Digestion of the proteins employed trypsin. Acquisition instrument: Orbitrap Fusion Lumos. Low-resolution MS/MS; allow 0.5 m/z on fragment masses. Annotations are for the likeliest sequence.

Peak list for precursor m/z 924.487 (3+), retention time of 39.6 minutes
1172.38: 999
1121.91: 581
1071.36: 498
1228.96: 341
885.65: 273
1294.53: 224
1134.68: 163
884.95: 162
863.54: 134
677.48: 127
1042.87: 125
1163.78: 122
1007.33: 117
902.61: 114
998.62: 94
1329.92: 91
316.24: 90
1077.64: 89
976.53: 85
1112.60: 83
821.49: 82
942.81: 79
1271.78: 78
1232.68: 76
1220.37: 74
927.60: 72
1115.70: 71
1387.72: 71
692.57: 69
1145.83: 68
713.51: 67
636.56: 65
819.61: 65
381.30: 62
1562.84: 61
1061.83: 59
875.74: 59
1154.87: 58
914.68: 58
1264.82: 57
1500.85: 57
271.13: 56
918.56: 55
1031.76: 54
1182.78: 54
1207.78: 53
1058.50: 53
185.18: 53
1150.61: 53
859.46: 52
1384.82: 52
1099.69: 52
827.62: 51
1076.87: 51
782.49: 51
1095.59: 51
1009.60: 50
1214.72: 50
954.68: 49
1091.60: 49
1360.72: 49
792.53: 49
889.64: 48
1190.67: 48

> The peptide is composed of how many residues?
Peptide length = 25 residues.

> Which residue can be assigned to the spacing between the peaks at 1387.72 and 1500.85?
The residue mass of leucine or isoleucine (L/I) is 113.08, which matches the gap of 113.13.

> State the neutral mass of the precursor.
Multiplying (m/z − 1.00728) by 3 gives a neutral mass of 2770.439 Da.

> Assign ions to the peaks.
* 677.48 = y5
* 792.53 = y6 +D
* 863.54 = y7 +A
* 976.53 = y8 +L
* 1077.64 = y9 +T
* 1134.68 = y10 +G
* 1271.78 = y11 +H
* 636.56 = y11++
* 1384.82 = y12 +L
* 884.95 = y15++ +IRD
* 942.81 = y16++ +D
* 1007.33 = y17++ +E
* 1042.87 = y18++ +A
* 1071.36 = y19++ +G
* 1121.91 = y20++ +T
* 1172.38 = y21++ +T
* 1228.96 = y22++ +L
* 1294.53 = y23++ +M
* 1329.92 = y24++ +A
* 185.18 = b2 +LA
* 316.24 = b3 +M
* 1387.72 = b13
* 1500.85 = b14 +L
* 1112.60 = y20-H2O++
* 889.64 = b17-H2O++
* 1095.59 = b21-H2O++
* 918.56 = precursor-H2O+++

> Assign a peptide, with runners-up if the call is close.
LAMLTTGAEDIRDLHGTLADIEFLR, very high